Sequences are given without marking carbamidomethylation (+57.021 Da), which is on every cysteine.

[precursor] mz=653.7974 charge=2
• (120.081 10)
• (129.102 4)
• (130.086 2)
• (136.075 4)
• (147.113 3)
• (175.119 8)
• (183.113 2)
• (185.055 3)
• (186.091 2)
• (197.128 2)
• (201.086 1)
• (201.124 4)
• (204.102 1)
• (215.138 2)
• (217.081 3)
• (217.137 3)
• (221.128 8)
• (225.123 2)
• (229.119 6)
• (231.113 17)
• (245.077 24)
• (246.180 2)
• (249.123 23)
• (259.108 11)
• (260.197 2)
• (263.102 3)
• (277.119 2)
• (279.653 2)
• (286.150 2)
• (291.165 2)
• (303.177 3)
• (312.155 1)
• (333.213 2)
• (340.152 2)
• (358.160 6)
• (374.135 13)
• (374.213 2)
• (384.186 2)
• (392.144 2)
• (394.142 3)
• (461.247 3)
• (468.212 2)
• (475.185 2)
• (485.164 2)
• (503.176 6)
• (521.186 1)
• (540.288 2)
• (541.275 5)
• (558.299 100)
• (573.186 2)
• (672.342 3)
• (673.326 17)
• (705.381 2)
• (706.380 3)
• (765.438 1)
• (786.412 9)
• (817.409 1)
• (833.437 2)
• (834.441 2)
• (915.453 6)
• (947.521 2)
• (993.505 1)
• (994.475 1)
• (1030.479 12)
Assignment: EFDELN(deam)PSAQR (prob. 99%)
Modifications: deamidation on N6 | Chemical formula: C55H83N15O22 | Calculated mass: 1305.5837 Da | Bond coverage: 9 of 10 | Organism: Homo sapiens | Stretches of unproven order: E1-F2
Ion assignments: 120.081 is imm. F, 175.119 is y1, 201.124 is LN(deam)-CO internal, 217.081 is DE-CO internal, 229.119 is LN(deam) internal, 245.077 is DE internal, 249.123 is a2, 259.108 is b2-H2O, 263.102 is FD internal, 277.119 is b2, 279.653 is y5++, 286.150 is y2-NH3, 303.177 is y2, 340.152 is DEL-H2O internal, 358.160 is DEL internal, 374.135 is b3-H2O, 374.213 is y3, 384.186 is PSAQ internal, 392.144 is b3, 461.247 is y4, 503.176 is b4-H2O, 521.186 is b4, 540.288 is y5-H2O, 541.275 is y5-NH3, 558.299 is y5, 673.326 is y6, 786.412 is y7, 915.453 is y8, 1030.479 is y9

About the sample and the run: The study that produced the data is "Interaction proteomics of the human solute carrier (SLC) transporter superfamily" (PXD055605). The biological source of the sample is Homo sapiens. Experimental condition: strain: HEK 293 Jump In T-REx; material: cells; genotype: overexpression of strep-HA-tagged SLC15A3; treatment: doxycycline induction; dose: 1 µg/mL doxycycline; time: 24 h induction; medium: high-glucose DMEM with 10% FBS; extract: StrepTactin affinity purification. The enzyme used for digestion was trypsin. Fragmentation by HCD; spectra measured on Q Exactive.